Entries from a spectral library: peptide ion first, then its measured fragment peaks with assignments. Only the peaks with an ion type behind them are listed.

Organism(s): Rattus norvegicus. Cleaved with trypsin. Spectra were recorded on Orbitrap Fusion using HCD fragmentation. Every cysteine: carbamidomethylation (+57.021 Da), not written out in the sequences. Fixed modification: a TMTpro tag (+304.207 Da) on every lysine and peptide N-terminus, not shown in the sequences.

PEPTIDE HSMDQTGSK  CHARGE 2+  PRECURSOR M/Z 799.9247
305.21[76] (tag ion)
414.28[60] (a1)
442.27[100] (b1)
451.32[36] (y1)
529.31[32] (b2)
595.37[42] (y3)
696.42[39] (y4)
775.37[64] (b4)
824.48[52] (y5)
939.50[27] (y6)
1157.58[45] (y8)
Estimated confidence: secure

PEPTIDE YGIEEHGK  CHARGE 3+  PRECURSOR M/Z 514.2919
136.08[4] (imm. Y)
195.09[6] (internal-HG)
239.11[3] (internal-EH-CO)
249.10[10] (internal-EH-H2O)
267.11[8] (internal-EH)
305.21[16] (tag ion)
323.20[34] (y3++)
378.72[8] (y4-H2O++)
440.28[10] (a1)
451.32[16] (y1)
468.28[27] (b1)
508.34[100] (y2)
525.30[58] (b2)
610.39[18] (a3)
638.38[32] (b3)
645.40[18] (y3)
739.43[6] (a4)
767.42[33] (b4)
774.44[5] (y4)
868.47[8] (a5)
896.47[20] (b5)
903.48[4] (y5)
Estimated confidence: secure